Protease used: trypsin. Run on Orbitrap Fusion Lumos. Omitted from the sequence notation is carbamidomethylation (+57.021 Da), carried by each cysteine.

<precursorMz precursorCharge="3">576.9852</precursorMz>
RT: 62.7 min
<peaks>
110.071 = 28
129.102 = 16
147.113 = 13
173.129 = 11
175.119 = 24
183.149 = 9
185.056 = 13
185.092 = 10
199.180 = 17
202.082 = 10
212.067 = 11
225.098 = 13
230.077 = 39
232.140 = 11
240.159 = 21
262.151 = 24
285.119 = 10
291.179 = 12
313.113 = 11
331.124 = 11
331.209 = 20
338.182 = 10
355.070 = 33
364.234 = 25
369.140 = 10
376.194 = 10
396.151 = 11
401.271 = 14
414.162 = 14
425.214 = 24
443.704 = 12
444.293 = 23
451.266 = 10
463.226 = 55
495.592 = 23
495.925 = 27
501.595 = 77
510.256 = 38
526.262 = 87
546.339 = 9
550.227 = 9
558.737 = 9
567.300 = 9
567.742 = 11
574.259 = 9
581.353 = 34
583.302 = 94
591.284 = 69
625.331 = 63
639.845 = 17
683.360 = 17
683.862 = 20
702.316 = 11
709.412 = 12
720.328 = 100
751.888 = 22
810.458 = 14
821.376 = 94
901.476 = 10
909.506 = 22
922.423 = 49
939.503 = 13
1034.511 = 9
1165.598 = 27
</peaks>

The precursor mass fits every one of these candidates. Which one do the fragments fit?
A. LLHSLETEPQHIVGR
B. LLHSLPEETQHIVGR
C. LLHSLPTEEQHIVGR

B
Ion types: b and y; matched: 14 for A, 16 for B and 14 for C.

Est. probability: 99%
Fragment assignments: 175.119 y1, 232.140 y2, 331.209 y3, 444.293 y4, 581.353 y5, 291.179 y5^2, 709.412 y6, 810.458 y7, 939.503 y8, 1165.598 y10, 583.302 y10^2, 639.845 y11^2, 683.360 y12^2, 751.888 y13^2, 501.595 y13^3, 364.234 b3, 451.266 b4, 526.262 y9-17^2, 546.339 b5-18, 901.476 b8-18, 199.180 a2, 338.182 internal-LHS, 110.071 imm H, 683.862 y12^2 iso1